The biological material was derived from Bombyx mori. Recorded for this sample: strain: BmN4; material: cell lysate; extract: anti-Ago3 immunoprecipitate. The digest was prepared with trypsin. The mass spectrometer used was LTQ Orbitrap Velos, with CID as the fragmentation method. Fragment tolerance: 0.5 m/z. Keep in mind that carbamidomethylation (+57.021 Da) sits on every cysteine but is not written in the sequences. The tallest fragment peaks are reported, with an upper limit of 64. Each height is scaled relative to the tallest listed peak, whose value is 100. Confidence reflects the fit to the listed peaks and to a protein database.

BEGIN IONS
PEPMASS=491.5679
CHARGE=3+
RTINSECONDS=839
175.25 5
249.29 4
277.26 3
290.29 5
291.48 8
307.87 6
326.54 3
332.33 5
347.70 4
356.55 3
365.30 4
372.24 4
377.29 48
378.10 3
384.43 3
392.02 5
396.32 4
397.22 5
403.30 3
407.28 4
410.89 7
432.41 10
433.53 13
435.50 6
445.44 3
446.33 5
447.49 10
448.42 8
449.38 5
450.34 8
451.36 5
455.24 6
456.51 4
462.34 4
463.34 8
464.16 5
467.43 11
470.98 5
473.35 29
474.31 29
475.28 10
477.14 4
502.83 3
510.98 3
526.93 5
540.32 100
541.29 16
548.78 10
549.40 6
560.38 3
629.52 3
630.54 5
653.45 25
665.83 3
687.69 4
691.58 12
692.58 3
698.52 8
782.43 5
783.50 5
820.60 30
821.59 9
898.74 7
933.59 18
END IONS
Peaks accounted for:
175.25: y1 +R
290.29: y2 +D
377.29: y3 +S
540.32: y4 +Y
653.45: y5 +L
782.43: y6 +E
463.34: b4
560.38: b5 +P
820.60: b7 +ME
410.89: b7++
933.59: b8 +L
467.43: b8++
548.78: b9++ +Y
378.10: y3 13C
541.29: y4 13C
821.59: b7 13C
Sequence: LHPDPMELYSDR
Reliability: 99%
Other contenders: none close
Modifications: none | Calculated monoisotopic mass: 1471.6766 Da | Intensity explained: 50% | Residues the ladder does not order: L1-D4